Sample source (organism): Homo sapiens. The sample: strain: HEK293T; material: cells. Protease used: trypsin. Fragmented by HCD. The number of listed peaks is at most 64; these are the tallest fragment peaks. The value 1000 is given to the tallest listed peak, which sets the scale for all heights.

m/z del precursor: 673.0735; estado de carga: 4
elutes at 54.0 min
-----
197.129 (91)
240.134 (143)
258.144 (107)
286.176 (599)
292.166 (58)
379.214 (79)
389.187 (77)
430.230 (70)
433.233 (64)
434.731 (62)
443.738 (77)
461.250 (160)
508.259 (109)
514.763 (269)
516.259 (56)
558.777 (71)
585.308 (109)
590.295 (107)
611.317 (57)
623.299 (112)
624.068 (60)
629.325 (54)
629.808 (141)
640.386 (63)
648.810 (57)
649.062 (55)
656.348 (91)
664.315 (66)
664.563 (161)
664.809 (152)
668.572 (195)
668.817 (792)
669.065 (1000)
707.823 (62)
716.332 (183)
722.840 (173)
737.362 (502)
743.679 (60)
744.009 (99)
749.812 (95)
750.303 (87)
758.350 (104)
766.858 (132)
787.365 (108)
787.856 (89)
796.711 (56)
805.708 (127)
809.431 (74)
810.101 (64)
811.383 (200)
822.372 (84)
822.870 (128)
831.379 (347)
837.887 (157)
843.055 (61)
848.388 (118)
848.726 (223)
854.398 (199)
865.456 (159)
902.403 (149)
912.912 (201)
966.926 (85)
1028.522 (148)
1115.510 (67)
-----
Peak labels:
461.250	y3+ +WQK
590.295	y4+ +E
737.362	y5+ +F
865.456	y6+ +K
433.233	y6++
1028.522	y7+ +Y
514.763	y7++
629.808	y9++ +TE
722.840	y11++ +GE
787.365	y12++ +E
837.887	y13++ +T
902.403	y14++ +E
966.926	y15++ +E
811.383	y19+++
854.398	y20+++ +E
258.144	b2+ +KE
629.325	b5+ +NKE
379.214	b6++ +K
443.738	b7++ +E
508.259	b8++ +E
558.777	b9++ +T
623.299	b10++ +E
716.332	b12++ +GE
766.858	b13++ +T
831.379	b14++ +E
912.912	b15++ +Y
743.679	b18+++ +KFE
805.708	b19+++ +W
848.388	b20+++ +Q
240.134	b2-H2O+
611.317	b5-H2O+
434.731	b7-H2O++
707.823	b12-NH3++
758.350	b13-NH3++
822.372	b14-H2O++
822.870	b14-NH3++
668.572	precursor-H2O++++
668.817	precursor-NH3++++
292.166	internal YK
669.065	precursor-NH3++++ isotope
744.009	b18+++ isotope
848.726	b20+++ isotope
Rank 1: KENKEKEETEGETEYKFEWQK, confident
Elemental formula: C118H177N29O43
Calculated monoisotopic mass: 2688.2555 Da
Precursor mass error: +3.5 ppm
Protein match: Corepressor interacting with RBPJ 1 (CIR1, Q86X95)
Protein positions: 80-100
Species: Homo sapiens
Residues whose order the peaks leave open: N3-E5, G11-E12